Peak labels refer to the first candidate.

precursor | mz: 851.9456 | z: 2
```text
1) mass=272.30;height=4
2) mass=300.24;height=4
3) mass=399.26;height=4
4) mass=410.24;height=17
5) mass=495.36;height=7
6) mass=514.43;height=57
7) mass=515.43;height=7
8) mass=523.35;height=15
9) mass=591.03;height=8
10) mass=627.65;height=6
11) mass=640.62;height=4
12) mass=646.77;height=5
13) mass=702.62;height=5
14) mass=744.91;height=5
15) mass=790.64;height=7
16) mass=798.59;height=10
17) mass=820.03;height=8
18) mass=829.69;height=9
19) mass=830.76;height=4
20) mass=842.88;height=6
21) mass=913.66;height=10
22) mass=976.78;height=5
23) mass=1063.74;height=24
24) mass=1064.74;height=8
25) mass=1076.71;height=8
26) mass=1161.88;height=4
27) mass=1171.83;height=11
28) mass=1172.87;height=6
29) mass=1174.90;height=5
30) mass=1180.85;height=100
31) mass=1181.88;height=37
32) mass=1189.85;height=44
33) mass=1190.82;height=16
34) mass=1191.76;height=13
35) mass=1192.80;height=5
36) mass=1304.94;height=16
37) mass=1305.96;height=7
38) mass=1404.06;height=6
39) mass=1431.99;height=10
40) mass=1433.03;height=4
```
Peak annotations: 272.30 a2 | 300.24 b2 | 514.43 y5 | 515.43 y5 M+1 | 627.65 y6 | 640.62 b5 | 702.62 y13++ | 829.69 y8 | 830.76 y8 M+1 | 976.78 y9 | 1063.74 y10 | 1064.74 y10 M+1 | 1076.71 b9 | 1161.88 a10 | 1171.83 b10-H2O | 1174.90 y11-NH3 | 1189.85 b10 | 1190.82 b10 M+1 | 1191.76 y11 | 1192.80 y11 M+1 | 1304.94 y12 | 1305.96 y12 M+1 | 1404.06 y13
Ranking:
  WLVLQSM[Oxidation]SDIPGNVK 99%
Modified residues: oxidation on M7
Chemical formula: C76H123N19O23S
Explained intensity: 51%
Bonds covered: 8 of 14
Precursor neutral mass: 1701.877 Da

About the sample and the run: The sample was prepared from Selaginella moellendorffii. The sample: run type: fraction series; material: green tissue; extract: native protein extract, size exclusion chromatography; fraction: SEC fraction 23. Digestion was done with trypsin. The measurements were made on Orbitrap Fusion Lumos. Fragments were measured at unit resolution, so match them within 0.5 m/z.